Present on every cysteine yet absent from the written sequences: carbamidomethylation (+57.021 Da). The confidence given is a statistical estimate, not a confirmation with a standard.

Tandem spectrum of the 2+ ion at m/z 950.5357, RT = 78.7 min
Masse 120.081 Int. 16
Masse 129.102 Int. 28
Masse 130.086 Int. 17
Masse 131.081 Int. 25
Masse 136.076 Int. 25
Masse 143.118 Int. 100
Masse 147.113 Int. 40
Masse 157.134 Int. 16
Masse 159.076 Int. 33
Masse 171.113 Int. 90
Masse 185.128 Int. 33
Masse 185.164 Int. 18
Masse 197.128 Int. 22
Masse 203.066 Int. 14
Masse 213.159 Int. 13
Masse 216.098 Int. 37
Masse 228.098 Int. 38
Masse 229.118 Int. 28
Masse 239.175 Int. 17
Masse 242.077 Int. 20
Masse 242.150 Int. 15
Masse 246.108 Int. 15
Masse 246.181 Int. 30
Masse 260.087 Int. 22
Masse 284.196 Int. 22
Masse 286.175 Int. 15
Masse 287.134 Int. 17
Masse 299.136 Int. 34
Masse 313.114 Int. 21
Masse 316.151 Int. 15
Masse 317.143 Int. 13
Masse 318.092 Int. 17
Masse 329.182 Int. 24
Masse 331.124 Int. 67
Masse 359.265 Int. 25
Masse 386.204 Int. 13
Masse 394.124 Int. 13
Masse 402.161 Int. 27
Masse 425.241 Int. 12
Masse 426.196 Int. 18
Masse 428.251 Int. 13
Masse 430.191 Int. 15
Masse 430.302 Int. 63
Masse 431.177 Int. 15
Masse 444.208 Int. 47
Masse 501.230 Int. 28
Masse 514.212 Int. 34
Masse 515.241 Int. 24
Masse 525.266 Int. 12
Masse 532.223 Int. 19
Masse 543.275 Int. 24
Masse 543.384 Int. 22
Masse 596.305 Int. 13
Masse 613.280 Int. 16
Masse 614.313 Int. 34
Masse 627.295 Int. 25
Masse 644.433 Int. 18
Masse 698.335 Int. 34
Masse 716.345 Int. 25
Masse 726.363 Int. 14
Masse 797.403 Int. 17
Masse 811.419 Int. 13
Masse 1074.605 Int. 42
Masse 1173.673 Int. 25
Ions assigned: [(143.12, "a2"), (171.11, "b2"), (331.12, "int DSGA"), (430.30, "y4"), (1074.61, "y10"), (147.11, "y1"), (216.10, "int SGA"), (614.31, "b7"), (246.18, "y2"), (129.10, "y1-H2O"), (359.27, "y3"), (1173.67, "y11"), (543.28, "b6"), (329.18, "int SGAL"), (284.20, "b3"), (543.38, "y5"), (260.09, "int DSG"), (242.08, "int DSG-H2O"), (644.43, "y6"), (130.09, "y1-NH3"), (318.09, "int SDD"), (431.18, "int SDDL"), (316.15, "int IDS"), (242.15, "int GAL"), (286.18, "int TIA"), (596.31, "b7-H2O"), (525.27, "b6-H2O")]
Candidate peptides:
1. AVIDSGALVSDDLTIALVK: 99%
PTMs: none | Molecular formula: C84H146N20O29 | Calculated monoisotopic mass: 1899.0565 Da | Share of listed intensity explained: 51% | Bonds covered: 12 of 18 | Protein: Adenylate kinase (adk, Q73NP0) | Protein positions: 51-69 | Protein's organism: Treponema denticola | Order not shown by the fragments: A1-V2, D4-G6, S10-L13

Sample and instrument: In terms of species, the sample is from Treponema denticola ATCC 35405. Sample details: strain: ATCC 35405. Digest: trypsin. Spectra were acquired on Q Exactive.